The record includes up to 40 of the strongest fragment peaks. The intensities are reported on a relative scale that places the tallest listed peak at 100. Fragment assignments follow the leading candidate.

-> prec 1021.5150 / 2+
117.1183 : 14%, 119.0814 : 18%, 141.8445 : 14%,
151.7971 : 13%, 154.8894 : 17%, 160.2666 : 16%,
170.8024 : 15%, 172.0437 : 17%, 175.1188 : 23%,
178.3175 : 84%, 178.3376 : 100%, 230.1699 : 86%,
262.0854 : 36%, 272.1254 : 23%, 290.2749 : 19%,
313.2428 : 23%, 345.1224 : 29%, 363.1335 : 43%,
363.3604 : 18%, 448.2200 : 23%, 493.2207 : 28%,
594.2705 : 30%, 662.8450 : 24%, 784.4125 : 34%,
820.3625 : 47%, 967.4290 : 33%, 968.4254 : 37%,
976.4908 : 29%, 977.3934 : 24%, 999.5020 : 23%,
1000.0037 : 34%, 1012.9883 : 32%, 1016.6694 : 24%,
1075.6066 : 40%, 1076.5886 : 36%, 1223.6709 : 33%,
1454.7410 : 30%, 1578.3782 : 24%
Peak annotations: y1+ at 175.1188, y4+ at 493.2207, y5+ at 594.2705, y7+ at 820.3625, y8+ at 967.4290, y9++ at 662.8450, b2+ at 262.0854, b3+ at 363.1335, b7+ at 1075.6066, b3-H2O+ at 345.1224, whole tag at 230.1699, y8+ iso1 at 968.4254
Plausible peptides: {"TC[+57.0215]TLLEK[+229.1629]FPETTGC[+57.0215]R": "firm, 99%"}
Theoretical neutral mass: 2041.0175 Da
Error: -1.0 ppm
Intensity explained: 38%
Bonds covered: 8 of 14
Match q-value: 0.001
Source protein: Aspartyl/asparaginyl beta-hydroxylase (ASPH, Q12797)
Species: Homo sapiens
Observed mass: 2041.015 Da

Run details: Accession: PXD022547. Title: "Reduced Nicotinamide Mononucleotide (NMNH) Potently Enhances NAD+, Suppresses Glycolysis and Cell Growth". Biological source: Homo sapiens. Sample conditions: material: cultured cells. Proteins were subjected to digestion with trypsin. Setup: Orbitrap Fusion Lumos, HCD.